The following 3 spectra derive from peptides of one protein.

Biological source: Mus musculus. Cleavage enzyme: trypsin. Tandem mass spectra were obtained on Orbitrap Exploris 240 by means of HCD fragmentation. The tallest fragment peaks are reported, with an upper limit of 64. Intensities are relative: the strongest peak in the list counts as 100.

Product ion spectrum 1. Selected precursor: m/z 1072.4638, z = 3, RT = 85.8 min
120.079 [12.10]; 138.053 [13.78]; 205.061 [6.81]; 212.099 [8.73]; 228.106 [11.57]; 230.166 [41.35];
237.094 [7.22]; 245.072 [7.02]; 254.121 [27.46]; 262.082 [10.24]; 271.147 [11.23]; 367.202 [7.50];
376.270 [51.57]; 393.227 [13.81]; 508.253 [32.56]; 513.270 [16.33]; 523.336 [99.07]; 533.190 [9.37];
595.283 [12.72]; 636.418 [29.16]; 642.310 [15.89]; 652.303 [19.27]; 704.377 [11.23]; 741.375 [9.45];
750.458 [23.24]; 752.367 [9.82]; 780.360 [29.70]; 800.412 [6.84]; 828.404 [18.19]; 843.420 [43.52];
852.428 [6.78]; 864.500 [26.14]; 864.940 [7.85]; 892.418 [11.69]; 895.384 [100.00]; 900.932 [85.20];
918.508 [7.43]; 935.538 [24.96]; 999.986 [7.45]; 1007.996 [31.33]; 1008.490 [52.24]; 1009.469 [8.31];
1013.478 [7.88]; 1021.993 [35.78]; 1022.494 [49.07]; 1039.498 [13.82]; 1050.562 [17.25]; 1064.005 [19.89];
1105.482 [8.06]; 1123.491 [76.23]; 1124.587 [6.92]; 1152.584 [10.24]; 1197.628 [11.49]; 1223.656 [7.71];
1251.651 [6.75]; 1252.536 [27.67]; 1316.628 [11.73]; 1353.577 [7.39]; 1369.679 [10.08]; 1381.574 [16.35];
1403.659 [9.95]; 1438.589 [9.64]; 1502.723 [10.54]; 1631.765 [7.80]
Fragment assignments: [(376.270, "y1"), (523.336, "y2"), (636.418, "y3"), (750.458, "y4"), (864.500, "y5"), (935.538, "y6"), (1050.562, "y7"), (1197.628, "y8"), (1369.679, "y10"), (393.227, "b1"), (508.253, "b2"), (595.283, "b3"), (652.303, "b4"), (780.360, "b5"), (895.384, "b6"), (1123.491, "b8"), (1252.536, "b9"), (1381.574, "b10"), (1438.589, "b11"), (918.508, "y6-NH3"), (1105.482, "b8-H2O"), (752.367, "a5"), (1353.577, "a10"), (205.061, "int. GM(+15.99)"), (245.072, "int. DE"), (262.082, "int. M(+15.99)N"), (120.079, "imm F"), (230.166, "whole tag")]
Best match: (+229.16)-YDSGQDLDEEGM(+15.99)NM(+15.99)GDFDANNIFK(+229.16)
ID confidence: near certain, 99%

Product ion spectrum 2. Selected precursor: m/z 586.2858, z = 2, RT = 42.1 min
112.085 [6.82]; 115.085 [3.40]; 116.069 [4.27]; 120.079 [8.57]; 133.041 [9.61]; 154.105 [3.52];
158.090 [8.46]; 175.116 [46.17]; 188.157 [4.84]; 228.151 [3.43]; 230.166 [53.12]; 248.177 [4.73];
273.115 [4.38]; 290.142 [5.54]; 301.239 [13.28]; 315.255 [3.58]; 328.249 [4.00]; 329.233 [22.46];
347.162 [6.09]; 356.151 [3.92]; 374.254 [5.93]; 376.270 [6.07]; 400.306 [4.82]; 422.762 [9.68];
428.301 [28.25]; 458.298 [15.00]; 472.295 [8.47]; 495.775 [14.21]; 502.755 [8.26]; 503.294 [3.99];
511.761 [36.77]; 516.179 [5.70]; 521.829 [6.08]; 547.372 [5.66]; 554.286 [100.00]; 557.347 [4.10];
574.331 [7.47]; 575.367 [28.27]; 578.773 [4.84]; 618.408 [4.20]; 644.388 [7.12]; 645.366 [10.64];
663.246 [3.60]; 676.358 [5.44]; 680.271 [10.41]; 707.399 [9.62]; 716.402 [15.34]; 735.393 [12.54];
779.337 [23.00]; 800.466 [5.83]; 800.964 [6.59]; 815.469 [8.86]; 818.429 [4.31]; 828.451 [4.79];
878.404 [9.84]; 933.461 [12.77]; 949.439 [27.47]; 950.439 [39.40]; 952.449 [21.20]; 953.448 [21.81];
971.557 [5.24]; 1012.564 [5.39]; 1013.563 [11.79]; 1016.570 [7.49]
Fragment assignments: [(175.116, "y1"), (290.142, "y2"), (329.233, "b1"), (428.301, "b2"), (575.367, "b3"), (735.393, "b4"), (158.090, "y1-NH3"), (273.115, "y2-NH3"), (680.271, "y5-CH4SO"), (779.337, "y6-CH4SO"), (818.429, "b5-CH4SO"), (933.461, "b6-CH4SO"), (301.239, "a1"), (400.306, "a2"), (547.372, "a3"), (707.399, "a4"), (554.286, "parent-CH4SO²⁺"), (112.085, "imm R-NH3"), (120.079, "imm F"), (133.041, "imm C(cam)"), (230.166, "whole tag")]
Best match: (+229.16)-VVFC(+57.02)M(+15.99)DR
ID confidence: near certain, 99%

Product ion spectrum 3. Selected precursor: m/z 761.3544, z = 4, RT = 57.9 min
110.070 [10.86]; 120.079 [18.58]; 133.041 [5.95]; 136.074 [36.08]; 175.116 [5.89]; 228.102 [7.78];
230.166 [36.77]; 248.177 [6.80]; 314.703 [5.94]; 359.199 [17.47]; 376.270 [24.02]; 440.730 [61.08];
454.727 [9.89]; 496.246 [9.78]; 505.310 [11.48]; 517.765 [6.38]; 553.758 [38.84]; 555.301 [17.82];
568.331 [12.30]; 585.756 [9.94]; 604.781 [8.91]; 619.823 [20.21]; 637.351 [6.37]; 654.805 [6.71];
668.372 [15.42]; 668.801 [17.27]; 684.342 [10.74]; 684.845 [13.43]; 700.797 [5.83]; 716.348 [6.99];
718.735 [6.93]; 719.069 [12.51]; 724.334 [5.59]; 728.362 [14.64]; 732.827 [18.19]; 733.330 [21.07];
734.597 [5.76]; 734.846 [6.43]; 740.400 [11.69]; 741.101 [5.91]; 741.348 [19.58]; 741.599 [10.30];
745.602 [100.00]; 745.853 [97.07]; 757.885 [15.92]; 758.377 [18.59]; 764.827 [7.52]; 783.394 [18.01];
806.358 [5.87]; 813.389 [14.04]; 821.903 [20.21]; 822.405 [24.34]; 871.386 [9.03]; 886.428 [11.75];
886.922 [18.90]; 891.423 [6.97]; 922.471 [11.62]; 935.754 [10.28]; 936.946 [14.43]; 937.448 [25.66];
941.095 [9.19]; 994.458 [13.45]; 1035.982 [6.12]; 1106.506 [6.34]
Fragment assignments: [(376.270, "y1"), (505.310, "y2"), (668.372, "y3"), (783.394, "y4"), (555.301, "y7²⁺"), (619.823, "y8²⁺"), (684.342, "y9²⁺"), (821.903, "y11²⁺"), (886.428, "y12²⁺"), (936.946, "y13²⁺"), (994.458, "y14²⁺"), (454.727, "b5²⁺"), (585.756, "b7²⁺"), (700.797, "b9²⁺"), (764.827, "b10²⁺"), (922.471, "y5-NH3"), (813.389, "y11-NH3²⁺"), (568.331, "b3-NH3"), (728.362, "b4-NH3"), (891.423, "b5-NH3"), (1106.506, "b7-CH4SO"), (120.079, "imm F"), (133.041, "imm C(cam)"), (136.074, "imm Y"), (230.166, "whole tag"), (684.845, "y9²⁺ 13C"), (822.405, "y11²⁺ 13C"), (886.922, "y12²⁺ 13C"), (937.448, "y13²⁺ 13C")]
Best match: (+229.16)-RAQC(+57.02)YM(+15.99)DTEQFEEAVRDYEK(+229.16)
ID confidence: near certain, 99%

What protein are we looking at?
DnaJ homolog subfamily C member 7 (Dnajc7, Q9QYI3).

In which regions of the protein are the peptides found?
VVFCMDR (161-167), RAQCYMDTEQFEEAVRDYEK (334-353), YDSGQDLDEEGMNMGDFDANNIFK (447-470).

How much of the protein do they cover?
Sequence coverage: 51/494 residues, 10%.